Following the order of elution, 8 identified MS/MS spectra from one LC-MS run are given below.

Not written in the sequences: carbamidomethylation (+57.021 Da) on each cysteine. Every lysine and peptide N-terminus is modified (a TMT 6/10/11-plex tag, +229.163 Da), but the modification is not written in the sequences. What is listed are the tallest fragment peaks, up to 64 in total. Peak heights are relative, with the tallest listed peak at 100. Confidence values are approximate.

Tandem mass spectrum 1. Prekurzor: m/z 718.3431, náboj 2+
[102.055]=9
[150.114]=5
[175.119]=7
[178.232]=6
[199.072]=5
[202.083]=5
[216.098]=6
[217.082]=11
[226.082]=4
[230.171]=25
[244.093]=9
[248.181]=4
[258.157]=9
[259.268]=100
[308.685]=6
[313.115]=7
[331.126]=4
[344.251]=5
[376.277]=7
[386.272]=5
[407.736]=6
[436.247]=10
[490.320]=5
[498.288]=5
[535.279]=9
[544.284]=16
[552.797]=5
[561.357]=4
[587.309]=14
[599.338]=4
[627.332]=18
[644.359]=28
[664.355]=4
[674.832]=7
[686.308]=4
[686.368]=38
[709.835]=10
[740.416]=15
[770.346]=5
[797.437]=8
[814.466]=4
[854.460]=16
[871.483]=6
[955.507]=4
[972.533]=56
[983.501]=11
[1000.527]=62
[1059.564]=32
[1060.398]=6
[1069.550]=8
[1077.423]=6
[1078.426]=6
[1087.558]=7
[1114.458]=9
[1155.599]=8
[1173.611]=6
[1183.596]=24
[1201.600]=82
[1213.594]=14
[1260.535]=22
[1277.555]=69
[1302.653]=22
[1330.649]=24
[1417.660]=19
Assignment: REEIGGESNES, 99%
PTMs: only the fixed ones | Elemental formula: C54[13C]4H95N16[15N]O25 | Backbone bonds with an ion: 8 of 10 | From protein: Large ribosomal subunit protein uL16 (rplP, P14577)
Annotated peaks: 386.272 -> b1 | 644.359 -> b3 | 814.466 -> b5 | 407.736 -> b5++ | 871.483 -> b6 | 436.247 -> b6++ | 1000.527 -> b7 | 1087.558 -> b8 | 544.284 -> b8++ | 1201.600 -> b9 | 1330.649 -> b10 | 217.082 -> y2-H2O | 331.126 -> y3-H2O | 498.288 -> b2-NH3 | 627.332 -> b3-NH3 | 740.416 -> b4-NH3 | 797.437 -> b5-NH3 | 854.460 -> b6-NH3 | 983.501 -> b7-NH3 | 1069.550 -> b8-H2O | 535.279 -> b8-H2O++ | 1183.596 -> b9-H2O | 972.533 -> a7 | 1059.564 -> a8 | 1173.611 -> a9 | 1302.653 -> a10 | 709.835 -> p-NH3++ | 226.082 -> internal GGE-H2O | 244.093 -> internal GGE | 102.055 -> immonium E | 230.171 -> cleaved tag

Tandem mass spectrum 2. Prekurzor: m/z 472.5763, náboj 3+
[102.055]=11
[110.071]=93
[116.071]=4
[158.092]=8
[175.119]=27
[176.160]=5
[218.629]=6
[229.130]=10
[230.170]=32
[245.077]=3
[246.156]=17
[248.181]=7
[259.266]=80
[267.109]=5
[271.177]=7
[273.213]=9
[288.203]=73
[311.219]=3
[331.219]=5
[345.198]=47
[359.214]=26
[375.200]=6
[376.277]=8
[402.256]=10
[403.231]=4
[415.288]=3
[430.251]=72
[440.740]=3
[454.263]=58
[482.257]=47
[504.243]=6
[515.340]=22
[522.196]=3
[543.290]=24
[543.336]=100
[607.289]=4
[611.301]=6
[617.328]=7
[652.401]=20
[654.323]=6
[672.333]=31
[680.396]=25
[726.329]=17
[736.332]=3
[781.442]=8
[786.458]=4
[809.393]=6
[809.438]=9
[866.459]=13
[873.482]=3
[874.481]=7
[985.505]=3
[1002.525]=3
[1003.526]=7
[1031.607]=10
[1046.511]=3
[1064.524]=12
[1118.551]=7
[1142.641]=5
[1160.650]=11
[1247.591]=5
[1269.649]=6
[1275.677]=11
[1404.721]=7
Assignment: EALHEGM[Oxidation]DLR, 99%
PTMs: oxidation on M7 | Elemental formula: C56[13C]4H99N16[15N]O20S | Backbone bonds with an ion: 9 of 9 | From protein: Aldose 1-epimerase (galM, P39840)
Annotated peaks: 175.119 -> y1 | 288.203 -> y2 | 403.231 -> y3 | 607.289 -> y5 | 736.332 -> y6 | 359.214 -> b1 | 430.251 -> b2 | 543.336 -> b3 | 680.396 -> b4 | 809.438 -> b5 | 866.459 -> b6 | 158.092 -> y1-NH3 | 271.177 -> y2-NH3 | 543.290 -> y5-CH4SO | 672.333 -> y6-CH4SO | 809.393 -> y7-CH4SO | 1064.524 -> b8-CH4SO | 331.219 -> a1 | 402.256 -> a2 | 515.340 -> a3 | 652.401 -> a4 | 781.442 -> a5 | 267.109 -> internal HE | 102.055 -> immonium E | 110.071 -> immonium H | 230.170 -> cleaved tag

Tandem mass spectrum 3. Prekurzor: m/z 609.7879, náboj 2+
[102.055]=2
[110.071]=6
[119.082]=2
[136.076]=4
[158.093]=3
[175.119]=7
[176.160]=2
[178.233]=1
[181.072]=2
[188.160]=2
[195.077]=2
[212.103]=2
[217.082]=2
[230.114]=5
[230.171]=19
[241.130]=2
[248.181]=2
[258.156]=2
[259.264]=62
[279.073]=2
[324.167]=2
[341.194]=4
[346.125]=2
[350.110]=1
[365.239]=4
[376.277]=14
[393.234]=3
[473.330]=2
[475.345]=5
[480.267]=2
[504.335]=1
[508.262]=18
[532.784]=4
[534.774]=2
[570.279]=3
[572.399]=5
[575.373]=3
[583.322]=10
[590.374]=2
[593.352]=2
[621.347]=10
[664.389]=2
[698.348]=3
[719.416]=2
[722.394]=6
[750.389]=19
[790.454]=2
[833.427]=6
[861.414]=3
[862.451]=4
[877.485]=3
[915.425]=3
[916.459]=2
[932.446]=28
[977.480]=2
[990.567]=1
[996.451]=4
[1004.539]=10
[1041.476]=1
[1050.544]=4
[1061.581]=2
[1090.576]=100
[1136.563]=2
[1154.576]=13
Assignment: YDLEM[Oxidation]M[Oxidation]R, 99%
PTMs: oxidation on M5 and oxidation on M6 | Elemental formula: C48[13C]4H84N11[15N]O17S2 | Backbone bonds with an ion: 5 of 6 | From protein: UvrABC system protein B (uvrB, P37954)
Annotated peaks: 175.119 -> y1 | 393.234 -> b1 | 508.262 -> b2 | 621.347 -> b3 | 750.389 -> b4 | 158.093 -> y1-NH3 | 258.156 -> y2-CH4SO | 833.427 -> b5-CH4SO | 365.239 -> a1 | 480.267 -> a2 | 593.352 -> a3 | 722.394 -> a4 | 102.055 -> immonium E | 136.076 -> immonium Y | 230.171 -> cleaved tag

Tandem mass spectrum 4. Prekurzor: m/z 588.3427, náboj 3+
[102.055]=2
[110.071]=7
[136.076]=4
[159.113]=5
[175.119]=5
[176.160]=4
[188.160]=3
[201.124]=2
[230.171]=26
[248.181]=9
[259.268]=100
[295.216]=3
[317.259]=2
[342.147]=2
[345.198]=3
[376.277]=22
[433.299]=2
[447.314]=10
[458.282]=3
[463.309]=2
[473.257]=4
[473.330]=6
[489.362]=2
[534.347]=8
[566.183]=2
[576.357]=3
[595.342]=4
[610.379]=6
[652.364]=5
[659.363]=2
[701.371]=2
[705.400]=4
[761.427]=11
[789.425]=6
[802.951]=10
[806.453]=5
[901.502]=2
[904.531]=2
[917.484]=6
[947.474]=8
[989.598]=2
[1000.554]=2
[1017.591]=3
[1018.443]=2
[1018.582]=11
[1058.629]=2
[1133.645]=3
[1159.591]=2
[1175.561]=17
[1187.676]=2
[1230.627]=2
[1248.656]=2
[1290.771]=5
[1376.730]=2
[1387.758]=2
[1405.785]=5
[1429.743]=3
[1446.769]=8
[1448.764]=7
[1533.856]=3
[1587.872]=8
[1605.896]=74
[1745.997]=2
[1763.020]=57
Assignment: QDDIKEEAK, 90%
PTMs: only the fixed ones | Elemental formula: C68[13C]12H134N15[15N]3O25 | Backbone bonds with an ion: 6 of 8 | From protein: Glycine--tRNA ligase beta subunit (glyS, P54381)
Annotated peaks: 376.277 -> y1 | 447.314 -> y2 | 576.357 -> y3 | 705.400 -> y4 | 1290.771 -> y7 | 473.257 -> b2 | 701.371 -> b4 | 1058.629 -> b5 | 1187.676 -> b6 | 1387.758 -> b8 | 1763.020 -> p | 102.055 -> immonium E | 230.171 -> cleaved tag

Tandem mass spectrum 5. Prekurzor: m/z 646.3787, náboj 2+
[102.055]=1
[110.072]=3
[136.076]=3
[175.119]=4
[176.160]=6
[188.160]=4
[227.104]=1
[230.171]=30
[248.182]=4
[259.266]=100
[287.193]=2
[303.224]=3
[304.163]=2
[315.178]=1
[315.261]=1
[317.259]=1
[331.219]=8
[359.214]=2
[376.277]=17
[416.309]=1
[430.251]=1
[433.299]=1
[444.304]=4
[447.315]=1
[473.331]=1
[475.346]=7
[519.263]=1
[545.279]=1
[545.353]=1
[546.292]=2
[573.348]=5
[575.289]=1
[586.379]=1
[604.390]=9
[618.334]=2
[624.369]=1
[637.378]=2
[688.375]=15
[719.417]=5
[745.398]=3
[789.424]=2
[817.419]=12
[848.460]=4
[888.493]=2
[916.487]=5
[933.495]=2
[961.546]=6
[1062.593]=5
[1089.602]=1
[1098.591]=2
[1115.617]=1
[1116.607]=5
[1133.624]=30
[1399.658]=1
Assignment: TLEDEVK, 99%
PTMs: only the fixed ones | Elemental formula: C51[13C]8H100N10[15N]2O19 | Backbone bonds with an ion: 6 of 6 | From protein: Transcription factor FapR (fapR, O34835)
Annotated peaks: 376.277 -> y1 | 475.346 -> y2 | 604.390 -> y3 | 719.417 -> y4 | 848.460 -> y5 | 961.546 -> y6 | 331.219 -> b1 | 444.304 -> b2 | 573.348 -> b3 | 688.375 -> b4 | 817.419 -> b5 | 916.487 -> b6 | 586.379 -> y3-H2O | 303.224 -> a1 | 416.309 -> a2 | 545.353 -> a3 | 789.424 -> a5 | 888.493 -> a6 | 637.378 -> p-H2O++ | 102.055 -> immonium E | 230.171 -> cleaved tag

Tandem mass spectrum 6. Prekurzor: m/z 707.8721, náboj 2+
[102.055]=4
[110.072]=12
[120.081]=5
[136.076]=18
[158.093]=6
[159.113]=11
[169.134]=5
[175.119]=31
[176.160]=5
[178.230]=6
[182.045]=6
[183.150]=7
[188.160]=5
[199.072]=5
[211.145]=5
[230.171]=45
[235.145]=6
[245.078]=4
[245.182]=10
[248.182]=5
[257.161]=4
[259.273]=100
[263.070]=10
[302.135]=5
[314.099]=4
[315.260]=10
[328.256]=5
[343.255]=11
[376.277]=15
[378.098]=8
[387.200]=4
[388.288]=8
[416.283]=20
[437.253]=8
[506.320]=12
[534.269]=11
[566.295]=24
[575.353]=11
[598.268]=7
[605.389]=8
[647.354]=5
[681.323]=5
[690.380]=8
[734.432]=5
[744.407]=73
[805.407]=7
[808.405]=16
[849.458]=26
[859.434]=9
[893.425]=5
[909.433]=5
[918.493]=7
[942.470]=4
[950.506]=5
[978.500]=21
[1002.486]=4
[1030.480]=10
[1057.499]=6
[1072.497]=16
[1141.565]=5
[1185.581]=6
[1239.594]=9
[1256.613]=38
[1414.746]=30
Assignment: IYVEDEYVR, 99%
PTMs: only the fixed ones | Elemental formula: C62[13C]4H100N13[15N]O20 | Backbone bonds with an ion: 8 of 8 | From protein: Branched-chain-amino-acid transaminase 1 (ilvE, O31461)
Annotated peaks: 175.119 -> y1 | 437.253 -> y3 | 566.295 -> y4 | 681.323 -> y5 | 909.433 -> y7 | 1072.497 -> y8 | 343.255 -> b1 | 506.320 -> b2 | 605.389 -> b3 | 734.432 -> b4 | 849.458 -> b5 | 978.500 -> b6 | 1141.565 -> b7 | 158.093 -> y1-NH3 | 257.161 -> y2-NH3 | 315.260 -> a1 | 950.506 -> a6 | 1414.746 -> p | 102.055 -> immonium E | 136.076 -> immonium Y | 230.171 -> cleaved tag

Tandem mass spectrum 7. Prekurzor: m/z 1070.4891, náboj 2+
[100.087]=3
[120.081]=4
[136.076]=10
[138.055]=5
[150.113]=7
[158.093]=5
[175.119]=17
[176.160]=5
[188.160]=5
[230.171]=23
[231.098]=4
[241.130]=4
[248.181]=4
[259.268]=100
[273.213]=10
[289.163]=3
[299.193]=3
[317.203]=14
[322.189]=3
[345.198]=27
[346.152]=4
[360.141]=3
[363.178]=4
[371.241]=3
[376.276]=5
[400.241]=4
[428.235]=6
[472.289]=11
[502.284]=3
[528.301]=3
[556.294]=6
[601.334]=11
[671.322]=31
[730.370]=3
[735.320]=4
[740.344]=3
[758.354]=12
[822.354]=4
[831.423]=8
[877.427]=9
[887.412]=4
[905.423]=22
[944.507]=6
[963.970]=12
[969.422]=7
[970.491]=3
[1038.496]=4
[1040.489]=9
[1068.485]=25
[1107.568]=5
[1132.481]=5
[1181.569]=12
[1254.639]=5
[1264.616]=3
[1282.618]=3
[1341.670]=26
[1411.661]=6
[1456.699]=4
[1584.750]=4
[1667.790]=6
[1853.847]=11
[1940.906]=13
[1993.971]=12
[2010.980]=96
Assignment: DM[Oxidation]QDSFYITEETLM[Oxidation]R, 90%
PTMs: oxidation on M2 and oxidation on M14 | Elemental formula: C88[13C]4H143N20[15N]O33S2 | Backbone bonds with an ion: 6 of 14 | From protein: Phenylalanine--tRNA ligase alpha subunit (pheS, P17921)
Annotated peaks: 175.119 -> y1 | 345.198 -> b1 | 735.320 -> b4 | 822.354 -> b5 | 969.422 -> b6 | 1132.481 -> b7 | 158.093 -> y1-NH3 | 371.241 -> y3-CH4SO | 472.289 -> y4-CH4SO | 601.334 -> y5-CH4SO | 730.370 -> y6-CH4SO | 831.423 -> y7-CH4SO | 944.507 -> y8-CH4SO | 1107.568 -> y9-CH4SO | 1254.639 -> y10-CH4SO | 1341.670 -> y11-CH4SO | 1456.699 -> y12-CH4SO | 1584.750 -> y13-CH4SO | 428.235 -> b2-CH4SO | 556.294 -> b3-CH4SO | 671.322 -> b4-CH4SO | 758.354 -> b5-CH4SO | 905.423 -> b6-CH4SO | 1068.485 -> b7-CH4SO | 1181.569 -> b8-CH4SO | 1282.618 -> b9-CH4SO | 1411.661 -> b10-CH4SO | 317.203 -> a1 | 1038.496 -> p-CH4SO++ | 120.081 -> immonium F | 136.076 -> immonium Y | 230.171 -> cleaved tag

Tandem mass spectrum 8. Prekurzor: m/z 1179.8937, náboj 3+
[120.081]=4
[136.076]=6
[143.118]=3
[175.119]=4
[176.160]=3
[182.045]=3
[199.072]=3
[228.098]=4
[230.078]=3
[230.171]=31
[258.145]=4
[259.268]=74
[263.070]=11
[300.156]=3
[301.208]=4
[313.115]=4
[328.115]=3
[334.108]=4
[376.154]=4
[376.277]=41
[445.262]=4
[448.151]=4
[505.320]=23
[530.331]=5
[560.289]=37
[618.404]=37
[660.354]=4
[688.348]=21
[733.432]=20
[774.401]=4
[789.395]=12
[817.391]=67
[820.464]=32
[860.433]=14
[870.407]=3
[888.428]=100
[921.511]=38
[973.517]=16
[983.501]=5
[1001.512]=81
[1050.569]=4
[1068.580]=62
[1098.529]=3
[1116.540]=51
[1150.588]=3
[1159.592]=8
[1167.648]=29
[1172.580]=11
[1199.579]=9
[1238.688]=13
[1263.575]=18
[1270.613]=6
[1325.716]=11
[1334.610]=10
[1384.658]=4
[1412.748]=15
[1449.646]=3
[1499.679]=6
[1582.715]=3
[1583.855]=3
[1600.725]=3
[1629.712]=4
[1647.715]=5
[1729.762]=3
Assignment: AGSDQEAIDM[Oxidation]ANDTEYGLSSAVFTSNLEK, 90%
PTMs: oxidation on M10 | Elemental formula: C144[13C]8H239N35[15N]2O57S | Backbone bonds with an ion: 13 of 28 | From protein: Aldehyde dehydrogenase family protein (aldY, A0AAX3RTH4)
Annotated peaks: 376.277 -> y1 | 505.320 -> y2 | 618.404 -> y3 | 301.208 -> b1 | 445.262 -> b3 | 560.289 -> b4 | 688.348 -> b5 | 817.391 -> b6 | 888.428 -> b7 | 1001.512 -> b8 | 1116.540 -> b9 | 1263.575 -> b10 | 1334.610 -> b11 | 1050.569 -> y7-NH3 | 983.501 -> b8-H2O | 1098.529 -> b9-H2O | 1199.579 -> b10-CH4SO | 1270.613 -> b11-CH4SO | 1384.658 -> b12-CH4SO | 1499.679 -> b13-CH4SO | 1600.725 -> b14-CH4SO | 1647.715 -> b14-NH3 | 660.354 -> a5 | 789.395 -> a6 | 860.433 -> a7 | 973.517 -> a8 | 230.078 -> internal ND | 258.145 -> internal GLS | 263.070 -> internal DM[Oxidation] | 300.156 -> internal AID | 334.108 -> internal DM[Oxidation]A | 376.154 -> internal IDM[Oxidation] | 448.151 -> internal DM[Oxidation]AN | 120.081 -> immonium F | 136.076 -> immonium Y | 230.171 -> cleaved tag

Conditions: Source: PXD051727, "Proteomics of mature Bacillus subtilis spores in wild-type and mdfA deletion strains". The origin of the sample is Bacillus subtilis PY79. Experimental condition: strain: PY79; material: mature spores; extract: high pH reversed-phase peptide fraction; fraction: 1. Digestion protease: trypsin. Spectrometer: Orbitrap Fusion.